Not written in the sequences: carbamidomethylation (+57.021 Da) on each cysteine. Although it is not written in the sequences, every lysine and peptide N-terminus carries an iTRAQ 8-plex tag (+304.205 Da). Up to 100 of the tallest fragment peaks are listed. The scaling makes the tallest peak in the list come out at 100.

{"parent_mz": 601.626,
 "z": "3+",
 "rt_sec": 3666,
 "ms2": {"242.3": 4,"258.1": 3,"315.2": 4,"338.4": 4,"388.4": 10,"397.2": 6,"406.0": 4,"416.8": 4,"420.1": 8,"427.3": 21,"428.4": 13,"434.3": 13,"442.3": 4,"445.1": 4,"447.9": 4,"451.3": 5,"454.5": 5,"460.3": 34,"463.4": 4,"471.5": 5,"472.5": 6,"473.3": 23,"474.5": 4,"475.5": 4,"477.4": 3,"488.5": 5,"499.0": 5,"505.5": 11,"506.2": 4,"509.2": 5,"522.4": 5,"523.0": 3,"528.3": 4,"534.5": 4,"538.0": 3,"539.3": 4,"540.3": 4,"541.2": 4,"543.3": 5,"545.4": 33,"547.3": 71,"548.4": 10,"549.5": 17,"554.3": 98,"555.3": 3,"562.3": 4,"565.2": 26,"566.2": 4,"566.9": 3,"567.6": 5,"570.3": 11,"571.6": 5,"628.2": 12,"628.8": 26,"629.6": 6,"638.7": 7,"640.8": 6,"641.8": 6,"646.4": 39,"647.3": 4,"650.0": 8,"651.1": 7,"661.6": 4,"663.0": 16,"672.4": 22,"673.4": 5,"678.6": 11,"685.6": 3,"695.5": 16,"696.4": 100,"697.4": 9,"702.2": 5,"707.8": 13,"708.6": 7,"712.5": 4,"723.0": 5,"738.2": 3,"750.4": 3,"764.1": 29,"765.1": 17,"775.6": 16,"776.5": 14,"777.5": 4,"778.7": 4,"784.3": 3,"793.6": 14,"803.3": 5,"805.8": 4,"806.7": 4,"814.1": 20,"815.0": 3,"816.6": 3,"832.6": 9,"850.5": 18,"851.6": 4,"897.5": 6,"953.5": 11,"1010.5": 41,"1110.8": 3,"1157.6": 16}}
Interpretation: DEFPCGFVSPTSR
ID confidence: very high
Alternatives: none close
Matched intensity: 49%
Backbone bonds with an ion: 6 of 12
From protein: Dedicator of cytokinesis 11 (Dock11, A0A0G2JV16)
Residues: 1213-1225
Residues the ladder does not order: D1-E2, P4-C5, G6-F7, P10-R13
Matched peaks: 442.3 [y4-H2O] | 460.3 [y4] | 545.4 [y10-H2O++] | 547.3 [y5] | 548.4 [y5 iso1] | 554.3 [y10++] | 628.2 [y11++] | 628.8 [b8++] | 646.4 [y6] | 647.3 [y6 iso1] | 672.4 [b9++] | 696.4 [b3] | 697.4 [b3 iso1] | 793.6 [y7 or b4] | 850.5 [y8] | 851.6 [y8 iso1] | 953.5 [b5] | 1010.5 [b6 or y9] | 1157.6 [b7]

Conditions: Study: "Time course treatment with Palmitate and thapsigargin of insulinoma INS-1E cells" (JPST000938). The sample was prepared from Rattus rattus. The sample: material: INS-1E insulinoma cells; strain: INS-1E. Protein cleavage by trypsin. Acquisition details: instrument LTQ Orbitrap Velos, fragmentation CID. The fragment scans are low resolution (about ±0.5 m/z).